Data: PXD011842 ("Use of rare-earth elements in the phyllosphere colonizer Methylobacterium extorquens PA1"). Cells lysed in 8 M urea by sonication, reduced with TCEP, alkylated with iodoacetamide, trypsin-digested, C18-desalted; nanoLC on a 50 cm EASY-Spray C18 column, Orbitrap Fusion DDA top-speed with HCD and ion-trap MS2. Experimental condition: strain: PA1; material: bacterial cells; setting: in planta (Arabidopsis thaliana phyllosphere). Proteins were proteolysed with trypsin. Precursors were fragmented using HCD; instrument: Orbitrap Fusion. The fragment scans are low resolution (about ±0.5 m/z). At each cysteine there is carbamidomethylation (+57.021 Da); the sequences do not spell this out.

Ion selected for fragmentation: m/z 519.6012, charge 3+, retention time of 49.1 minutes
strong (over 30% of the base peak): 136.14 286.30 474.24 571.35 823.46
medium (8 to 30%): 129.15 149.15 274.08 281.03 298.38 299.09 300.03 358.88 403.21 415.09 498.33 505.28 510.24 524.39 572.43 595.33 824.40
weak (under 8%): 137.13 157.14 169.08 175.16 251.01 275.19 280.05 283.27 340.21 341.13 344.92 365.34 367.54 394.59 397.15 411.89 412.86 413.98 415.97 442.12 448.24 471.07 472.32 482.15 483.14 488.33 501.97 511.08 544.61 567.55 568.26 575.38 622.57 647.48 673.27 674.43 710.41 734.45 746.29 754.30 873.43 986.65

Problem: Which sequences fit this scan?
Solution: IAAHMALDYPAEVR [almost certain]

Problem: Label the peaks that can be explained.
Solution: 175.16 is y1; 274.08 is y2; 403.21 is y3; 474.24 is y4; 571.35 is y5; 286.30 is y5++; 734.45 is y6; 524.39 is b5; 595.33 is b6; 298.38 is b6++; 823.46 is b8; 986.65 is b9; 136.14 is Imm-Y; 572.43 is y5 isotope; 824.40 is b8 isotope

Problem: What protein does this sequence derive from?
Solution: Alpha/beta hydrolase (BK022_10695, A0A1S1P105), residues 112 to 125; the same sequence is also encoded elsewhere (other genes: 1).

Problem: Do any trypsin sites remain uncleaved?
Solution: None present.